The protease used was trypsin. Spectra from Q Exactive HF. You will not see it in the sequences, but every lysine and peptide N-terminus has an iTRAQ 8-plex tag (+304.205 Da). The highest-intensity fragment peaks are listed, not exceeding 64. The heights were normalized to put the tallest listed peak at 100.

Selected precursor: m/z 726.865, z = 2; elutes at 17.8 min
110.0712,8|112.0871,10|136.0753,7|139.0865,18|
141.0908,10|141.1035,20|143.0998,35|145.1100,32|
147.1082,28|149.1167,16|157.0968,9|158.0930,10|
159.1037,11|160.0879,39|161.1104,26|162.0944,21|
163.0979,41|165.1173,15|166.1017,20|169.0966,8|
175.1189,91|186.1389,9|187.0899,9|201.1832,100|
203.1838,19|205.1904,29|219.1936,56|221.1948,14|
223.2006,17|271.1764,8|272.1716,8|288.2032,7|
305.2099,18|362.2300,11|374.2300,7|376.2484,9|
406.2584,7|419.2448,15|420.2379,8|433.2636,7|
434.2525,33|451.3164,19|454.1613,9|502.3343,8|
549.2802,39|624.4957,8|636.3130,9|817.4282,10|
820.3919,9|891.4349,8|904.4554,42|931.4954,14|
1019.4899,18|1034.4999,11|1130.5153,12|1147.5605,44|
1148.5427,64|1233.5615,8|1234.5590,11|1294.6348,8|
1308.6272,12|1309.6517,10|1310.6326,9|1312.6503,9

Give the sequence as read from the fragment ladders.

For precursor m/z 726.865 and charge 2+: neutral mass 1451.715 Da.

For the y series, read from the C-terminus and start from water plus a proton (19.018):
y1 175.1189: +156.1011 = R
y2 288.2032: +113.0843 = L/I
y3 419.2448: +131.0416 = M
y 817.4282: +398.1834 = a gap (residues unknown)
y 904.4554: +87.0272 = S
y 1019.4899: +115.0345 = D
From the last y ion to the whole peptide (MH+): 433.23 = E with the terminal +304.21

From a start of one proton (1.007), the b ions read from the N-terminal end:
b1 434.2525: +433.2452 = E with the terminal +304.21
b2 549.2802: +115.0277 = D
b3 636.3130: +87.0328 = S
b 1034.4999: +398.1869 = a gap (residues unknown)
Step from the last b ion to MH+ less water: 400.21 = a gap (residues unknown)

Partial sequence: EDS<gap 398.1869>MLR. Leu and Ile weigh the same, so both are written L.

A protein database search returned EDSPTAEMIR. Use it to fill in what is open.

398.1869 = PTAE (calculated 398.180)
Peptide mass: 1451.723 Da (calculated).

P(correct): 0.99
Explained peaks:
| m/z | ion |
|---|---|
| 175.1189 | y1 |
| 288.2032 | y2 |
| 419.2448 | y3 |
| 817.4282 | y7 |
| 904.4554 | y8 |
| 1019.4899 | y9 |
| 434.2525 | b1 |
| 549.2802 | b2 |
| 636.3130 | b3 |
| 1034.4999 | b7 |
| 158.0930 | y1-NH3 |
| 271.1764 | y2-NH3 |
| 406.2584 | a1 |
| 112.0871 | imm(R-NH3) |
| 305.2099 | tag ion |